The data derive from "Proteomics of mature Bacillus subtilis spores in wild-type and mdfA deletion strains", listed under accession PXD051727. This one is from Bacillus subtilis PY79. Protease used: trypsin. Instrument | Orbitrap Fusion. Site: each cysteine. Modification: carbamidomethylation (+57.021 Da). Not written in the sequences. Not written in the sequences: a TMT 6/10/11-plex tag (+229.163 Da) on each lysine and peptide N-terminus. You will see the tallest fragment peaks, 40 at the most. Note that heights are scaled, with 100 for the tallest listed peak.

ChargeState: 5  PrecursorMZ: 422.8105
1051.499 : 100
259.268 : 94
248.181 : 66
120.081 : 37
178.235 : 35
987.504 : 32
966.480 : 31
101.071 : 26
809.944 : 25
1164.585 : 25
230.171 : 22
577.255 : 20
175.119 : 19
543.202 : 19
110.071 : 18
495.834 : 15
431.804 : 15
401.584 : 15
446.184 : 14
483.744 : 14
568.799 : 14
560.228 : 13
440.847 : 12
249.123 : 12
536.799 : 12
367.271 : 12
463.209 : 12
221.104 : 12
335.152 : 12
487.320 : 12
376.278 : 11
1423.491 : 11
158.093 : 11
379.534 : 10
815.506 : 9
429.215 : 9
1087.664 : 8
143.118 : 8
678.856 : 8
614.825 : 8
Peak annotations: 1051.499 b7; 987.504 b7-CH4SO; 101.071 immonium Q; 1164.585 b8; 230.171 whole tag; 577.255 y4; 175.119 y1; 110.071 immonium H; 446.184 y3-NH3; 560.228 y4-NH3; 463.209 y3; 335.152 y2; 158.093 y1-NH3; 429.215 b5²⁺
Sequences that fit:
1. M(+15.99)HNTQHGLQQLNQCR [confident]
Mods: oxidation on M1 | Calculated monoisotopic mass: 2109.0159 Da | Protein match: Uncharacterized protein YxeD (yxeD, P54943) | Species: Bacillus subtilis